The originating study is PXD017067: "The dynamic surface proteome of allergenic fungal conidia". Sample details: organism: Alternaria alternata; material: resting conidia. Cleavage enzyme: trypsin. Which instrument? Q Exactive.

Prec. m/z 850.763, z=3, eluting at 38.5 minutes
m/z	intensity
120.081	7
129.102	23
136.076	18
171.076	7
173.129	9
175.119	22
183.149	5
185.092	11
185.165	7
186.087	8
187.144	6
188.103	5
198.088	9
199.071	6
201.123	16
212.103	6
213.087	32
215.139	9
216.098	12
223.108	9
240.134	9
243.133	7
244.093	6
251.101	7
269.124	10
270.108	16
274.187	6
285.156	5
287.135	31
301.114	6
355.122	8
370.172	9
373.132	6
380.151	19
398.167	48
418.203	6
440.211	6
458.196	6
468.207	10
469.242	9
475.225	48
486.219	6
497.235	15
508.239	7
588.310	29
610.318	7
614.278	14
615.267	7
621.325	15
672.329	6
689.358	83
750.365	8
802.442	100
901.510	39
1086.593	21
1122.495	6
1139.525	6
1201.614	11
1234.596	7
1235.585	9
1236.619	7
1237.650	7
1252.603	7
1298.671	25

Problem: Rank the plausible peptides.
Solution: {"QSSSLEKSYELPDGQVITIGNER": "99%"}

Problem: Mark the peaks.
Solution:
m/z 175.119: y1
m/z 418.203: y3
m/z 475.225: y4
m/z 588.310: y5
m/z 689.358: y6
m/z 802.442: y7
m/z 901.510: y8
m/z 1086.593: y10
m/z 1201.614: y11
m/z 1298.671: y12
m/z 216.098: b2
m/z 1139.525: b10
m/z 1252.603: b11
m/z 287.135: y2-NH3
m/z 458.196: y4-NH3
m/z 672.329: y6-NH3
m/z 198.088: b2-H2O
m/z 199.071: b2-NH3
m/z 373.132: b4-NH3
m/z 486.219: b5-NH3
m/z 614.278: b6-H2O
m/z 615.267: b6-NH3
m/z 497.235: b9-NH3^2+
m/z 1122.495: b10-NH3
m/z 1234.596: b11-H2O
m/z 1235.585: b11-NH3
m/z 188.103: a2
m/z 173.129: internal SL-CO
m/z 185.092: internal PD-CO
m/z 186.087: internal GQ
m/z 187.144: internal IT-CO
m/z 201.123: internal SL
m/z 213.087: internal PD
m/z 215.139: internal IT
m/z 223.108: internal SY-CO
m/z 243.133: internal LE
m/z 244.093: internal NE
m/z 251.101: internal SY
m/z 270.108: internal PDG
m/z 285.156: internal GQV
m/z 301.114: internal DGQ
m/z 398.167: internal PDGQ
m/z 508.239: internal EKSY
m/z 610.318: internal PDGQVI
m/z 136.076: Y immonium